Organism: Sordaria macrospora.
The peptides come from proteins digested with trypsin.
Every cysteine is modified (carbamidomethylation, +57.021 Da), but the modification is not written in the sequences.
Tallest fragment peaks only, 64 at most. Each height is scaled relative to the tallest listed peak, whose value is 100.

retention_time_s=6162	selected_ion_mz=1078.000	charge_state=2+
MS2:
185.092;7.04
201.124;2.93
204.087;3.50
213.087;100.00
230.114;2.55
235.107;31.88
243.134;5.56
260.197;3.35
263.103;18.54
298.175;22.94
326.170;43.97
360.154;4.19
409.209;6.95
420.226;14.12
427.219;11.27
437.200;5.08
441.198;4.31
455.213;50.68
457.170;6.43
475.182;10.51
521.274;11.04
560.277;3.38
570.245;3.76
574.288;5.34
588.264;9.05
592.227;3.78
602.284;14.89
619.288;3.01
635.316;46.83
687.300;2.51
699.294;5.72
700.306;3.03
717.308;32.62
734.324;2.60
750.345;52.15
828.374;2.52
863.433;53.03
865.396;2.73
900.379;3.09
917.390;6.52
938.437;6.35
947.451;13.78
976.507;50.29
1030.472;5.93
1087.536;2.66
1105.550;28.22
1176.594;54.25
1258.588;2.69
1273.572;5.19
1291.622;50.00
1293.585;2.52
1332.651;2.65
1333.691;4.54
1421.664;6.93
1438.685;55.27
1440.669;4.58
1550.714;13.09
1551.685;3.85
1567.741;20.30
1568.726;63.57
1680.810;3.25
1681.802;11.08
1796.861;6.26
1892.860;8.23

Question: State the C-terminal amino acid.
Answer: K (lysine).

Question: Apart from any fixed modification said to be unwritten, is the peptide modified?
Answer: No, none to report.

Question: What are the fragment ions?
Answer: y2 at 260.197, y3 at 420.226, y4 at 521.274, y5 at 635.316, y6 at 750.345, y7 at 863.433, y8 at 976.507, y9 at 1105.550, y10 at 1176.594, y11 at 1291.622, y12 at 1438.685, y13 at 1567.741, y14 at 1680.810, y16 at 1892.860, b2 at 263.103, b3 at 360.154, b4 at 475.182, b5 at 588.264, b6 at 717.308, y9-H2O at 1087.536, y12-NH3 at 1421.664, y13-NH3 at 1550.714, y16-NH3++ at 938.437, b4-H2O at 457.170, b5-H2O at 570.245, b6-H2O at 699.294, a2 at 235.107, PD-CO internal at 185.092, PD internal at 213.087, IE internal at 243.134, PDI internal at 326.170, PDIE internal at 455.213, PDIEF internal at 602.284

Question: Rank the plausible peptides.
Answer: {"DFPDIEFDAELLDNTCLK": "firm"}

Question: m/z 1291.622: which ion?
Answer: The peak at m/z 1291.622 is y11: the last 11 residues (DAELLDNTCLK), charge 1+.